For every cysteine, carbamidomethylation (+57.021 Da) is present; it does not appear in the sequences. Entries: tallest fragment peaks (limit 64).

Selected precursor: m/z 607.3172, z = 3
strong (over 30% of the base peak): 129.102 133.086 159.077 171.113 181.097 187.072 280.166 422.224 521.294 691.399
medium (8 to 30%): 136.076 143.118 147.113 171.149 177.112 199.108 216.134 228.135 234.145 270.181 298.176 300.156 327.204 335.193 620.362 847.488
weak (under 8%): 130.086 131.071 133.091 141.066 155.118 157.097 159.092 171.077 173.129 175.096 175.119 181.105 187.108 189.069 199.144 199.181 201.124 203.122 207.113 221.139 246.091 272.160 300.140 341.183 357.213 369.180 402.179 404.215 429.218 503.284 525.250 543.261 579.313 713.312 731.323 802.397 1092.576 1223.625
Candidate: DALPTVMGGMGVAVVSTSK 0.99
Mods: none; Molecular formula: C77H134N20O26S2; Theoretical neutral mass: 1818.9220 Da; Mass error: +4.3 ppm; Matched intensity: 77%; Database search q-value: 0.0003; Species: Vibrio anguillarum; Precursor neutral mass: 1818.930 Da; Stretches of unproven order: D1-A2, P4-V6, G8-M10, G11-V12
Peak labels: {"129.102": "y1-H2O", "130.086": "y1-NH3", "143.118": "internal-VA-CO", "147.113": "y1", "157.097": "internal-GV", "159.077": "a2", "171.113": "internal-VA", "171.149": "internal-VV-CO", "173.129": "internal-TV-CO", "181.097": "internal-PT-H2O", "187.072": "b2", "187.108": "internal-VS", "189.069": "internal-MG", "199.108": "internal-PT", "199.144": "internal-VV", "201.124": "internal-TV", "216.134": "y2-H2O", "228.135": "internal-GVA", "234.145": "y2", "246.091": "internal-MGG", "270.181": "internal-VAV", "272.160": "a3", "280.166": "internal-PTV-H2O", "298.176": "internal-PTV", "300.156": "b3", "327.204": "internal-GVAV", "335.193": "y3", "357.213": "internal-AVVS", "404.215": "y4-H2O", "422.224": "y4", "429.218": "internal-PTVM", "503.284": "y5-H2O", "521.294": "y5", "543.261": "internal-PTVMGG", "579.313": "b6-H2O", "620.362": "y6", "691.399": "y7", "847.488": "y9", "1092.576": "y12", "1223.625": "y13"}

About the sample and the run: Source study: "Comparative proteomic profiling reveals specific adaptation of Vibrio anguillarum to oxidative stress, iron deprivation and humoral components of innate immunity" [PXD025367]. Sample origin: Vibrio anguillarum. The peptides result from digestion with trypsin. The fragmentation method was HCD, and the measurements were made on Q Exactive.